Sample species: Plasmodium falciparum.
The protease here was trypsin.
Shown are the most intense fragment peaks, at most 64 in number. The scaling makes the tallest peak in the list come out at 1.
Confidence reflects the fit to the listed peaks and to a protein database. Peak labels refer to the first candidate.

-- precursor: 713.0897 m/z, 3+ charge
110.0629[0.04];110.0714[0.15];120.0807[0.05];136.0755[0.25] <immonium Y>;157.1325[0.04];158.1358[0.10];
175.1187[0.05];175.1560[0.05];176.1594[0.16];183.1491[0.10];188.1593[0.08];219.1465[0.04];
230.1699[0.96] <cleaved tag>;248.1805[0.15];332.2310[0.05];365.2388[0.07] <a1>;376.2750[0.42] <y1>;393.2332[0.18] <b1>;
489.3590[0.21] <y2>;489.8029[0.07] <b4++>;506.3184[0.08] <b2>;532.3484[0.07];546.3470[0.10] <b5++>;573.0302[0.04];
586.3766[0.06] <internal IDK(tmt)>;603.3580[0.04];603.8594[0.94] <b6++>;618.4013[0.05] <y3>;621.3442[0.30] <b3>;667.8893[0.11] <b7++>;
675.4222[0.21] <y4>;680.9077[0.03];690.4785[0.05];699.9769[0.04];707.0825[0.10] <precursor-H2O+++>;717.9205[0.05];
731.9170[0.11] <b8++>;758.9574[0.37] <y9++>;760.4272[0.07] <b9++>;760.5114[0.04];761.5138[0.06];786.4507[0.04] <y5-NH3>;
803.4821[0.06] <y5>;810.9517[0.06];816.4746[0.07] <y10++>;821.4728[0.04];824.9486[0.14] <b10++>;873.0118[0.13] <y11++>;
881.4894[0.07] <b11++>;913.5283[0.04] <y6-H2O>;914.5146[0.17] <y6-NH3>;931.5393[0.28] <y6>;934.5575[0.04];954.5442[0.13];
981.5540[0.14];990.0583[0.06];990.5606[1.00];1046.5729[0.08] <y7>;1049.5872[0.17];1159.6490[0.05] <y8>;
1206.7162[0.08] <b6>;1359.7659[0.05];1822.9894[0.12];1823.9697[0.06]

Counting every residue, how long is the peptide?
12 residues in total.

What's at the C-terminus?
K, that is, lysine.

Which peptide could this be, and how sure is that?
{"(tmt)-YIDK(tmt)LDQQGELK(tmt)": "99%"}

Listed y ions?
y1, y2, y3, y4, y5, y6, y7, y8, y9, y10 and y11.

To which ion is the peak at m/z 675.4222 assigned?
The ion observed at m/z 675.4222 is y4. It represents the last 4 residues (GELK), charge 1+.

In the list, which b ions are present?
b1, b2, b3, b4, b5, b6, b7, b8, b9, b10 and b11.

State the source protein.
Rhoptry-associated leucine zipper-like protein 1 (ralp1, A0A193PDH1), residues 356 to 367.